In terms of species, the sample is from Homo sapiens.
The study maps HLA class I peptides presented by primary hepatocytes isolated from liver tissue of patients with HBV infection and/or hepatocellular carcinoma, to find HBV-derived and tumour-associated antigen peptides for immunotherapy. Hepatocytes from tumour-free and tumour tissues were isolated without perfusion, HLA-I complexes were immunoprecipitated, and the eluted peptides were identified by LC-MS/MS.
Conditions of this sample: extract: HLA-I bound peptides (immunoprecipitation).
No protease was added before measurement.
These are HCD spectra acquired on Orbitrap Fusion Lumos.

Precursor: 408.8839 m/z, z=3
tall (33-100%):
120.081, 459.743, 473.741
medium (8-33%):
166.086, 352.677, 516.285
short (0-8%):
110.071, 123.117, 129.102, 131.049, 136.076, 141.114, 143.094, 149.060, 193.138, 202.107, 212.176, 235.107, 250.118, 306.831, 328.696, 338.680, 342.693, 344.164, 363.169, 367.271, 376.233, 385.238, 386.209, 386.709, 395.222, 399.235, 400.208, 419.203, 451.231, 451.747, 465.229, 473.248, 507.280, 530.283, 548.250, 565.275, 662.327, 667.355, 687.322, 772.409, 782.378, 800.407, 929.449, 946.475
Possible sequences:
1. FDRERIELF, probability 99%
Formula: C56H85N15O16
Error: -0.0 ppm
Intensity explained: 61%
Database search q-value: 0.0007
Protein: COMM domain-containing protein 3 (COMMD3, Q9UBI1)
Location: 92-100
Taxon: Homo sapiens
Neutral mass: 1223.630 Da
Annotated peaks: y_1 = 166.086 | b_3 = 419.203 | b_4 = 548.250 | b_5²⁺ = 352.677 | b_7 = 946.475 | b_7²⁺ = 473.741 | b_8²⁺ = 530.283 | b_5-NH3 = 687.322 | b_5-NH3²⁺ = 344.164 | b_6-NH3 = 800.407 | b_7-NH3 = 929.449 | b_7-NH3²⁺ = 465.229 | a_2 = 235.107 | ERI internal = 399.235 | imm(F) = 120.081